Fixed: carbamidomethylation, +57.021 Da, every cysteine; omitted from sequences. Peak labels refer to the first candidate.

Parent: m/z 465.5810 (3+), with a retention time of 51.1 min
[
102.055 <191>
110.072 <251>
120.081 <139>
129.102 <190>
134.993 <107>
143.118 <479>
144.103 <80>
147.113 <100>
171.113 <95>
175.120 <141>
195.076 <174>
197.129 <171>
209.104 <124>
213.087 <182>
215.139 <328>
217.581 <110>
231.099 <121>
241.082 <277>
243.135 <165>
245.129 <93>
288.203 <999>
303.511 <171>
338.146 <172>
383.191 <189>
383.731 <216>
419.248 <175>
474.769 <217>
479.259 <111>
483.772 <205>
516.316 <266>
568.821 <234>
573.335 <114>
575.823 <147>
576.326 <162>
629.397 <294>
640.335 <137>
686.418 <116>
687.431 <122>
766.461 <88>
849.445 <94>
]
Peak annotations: 102.06 a_1 | 110.07 imm(H) | 143.12 int GI-CO | 171.11 int GI | 175.12 y_1 | 209.10 int AH | 215.14 int IE-CO | 231.10 a_2 | 241.08 b_2-H2O | 243.14 int IE | 288.20 y_2 | 338.15 int EAH | 383.73 y_6^2 | 419.25 y_7^2 | 474.77 y_8-H2O^2 | 479.26 int HILD | 483.77 y_8^2 | 516.32 y_4 | 568.82 y_10^2 | 629.40 y_5 | 766.46 y_6
Candidate sequences:
1. EEGIEAHILDLR	99%
Bonds covered: 8 of 11
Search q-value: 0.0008
Precursor neutral mass: 1393.721 Da
Residues whose order the peaks leave open: G3-I4, L9-D10

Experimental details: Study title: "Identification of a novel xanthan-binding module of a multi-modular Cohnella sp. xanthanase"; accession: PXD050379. Species sampled: Cohnella sp. Sample details: strain: 56 VKM B-36720; genome: JAZDQE000000000; material: culture supernatant (secretome); extract: in-gel tryptic digest. Proteins were cut into peptides with trypsin. For these measurements the instrument was Q Exactive HF and fragmentation was done by HCD.